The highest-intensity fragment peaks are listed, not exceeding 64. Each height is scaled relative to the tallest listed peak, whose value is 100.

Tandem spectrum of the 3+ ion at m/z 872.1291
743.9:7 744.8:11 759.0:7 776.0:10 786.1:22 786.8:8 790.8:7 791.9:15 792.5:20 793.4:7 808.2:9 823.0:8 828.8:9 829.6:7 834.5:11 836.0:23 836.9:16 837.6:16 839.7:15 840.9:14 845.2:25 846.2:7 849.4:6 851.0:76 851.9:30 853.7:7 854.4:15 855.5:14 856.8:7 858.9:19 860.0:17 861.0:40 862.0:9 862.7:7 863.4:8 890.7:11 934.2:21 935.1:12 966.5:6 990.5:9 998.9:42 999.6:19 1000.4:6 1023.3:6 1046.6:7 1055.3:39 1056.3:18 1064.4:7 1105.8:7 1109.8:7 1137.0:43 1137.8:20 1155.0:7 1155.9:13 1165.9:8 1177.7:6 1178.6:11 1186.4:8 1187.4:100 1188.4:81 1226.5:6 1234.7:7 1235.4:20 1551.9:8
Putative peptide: IQTYLESTKPIIDLYEEM(ox)GKVK
Confidence: very strong, 99%
Modified residues: oxidation on M18 | Chemical formula: C118H192N26O38S | Monoisotopic mass: 2613.3612 Da | Error: +1.6 ppm | Cleavages seen: 7 of 21
Peaks accounted for: 776.0: y13++, 934.2: y16++, 998.9: y17++, 1055.3: y18++, 1137.0: y19++, 1187.4: y20++, 1234.7: b21++

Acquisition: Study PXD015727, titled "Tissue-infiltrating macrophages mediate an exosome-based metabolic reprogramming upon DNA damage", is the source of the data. This sample is of Mus musculus origin. Experimental condition: run type: fraction series; material: bone marrow-derived macrophage conditioned medium; medium: serum-free medium; time: 24 hours culture; extract: SDS-PAGE gel slices, in-gel trypsin digest. Protease for the digest: trypsin. Data acquired on LTQ Orbitrap. Fragment tolerance: 0.5 m/z.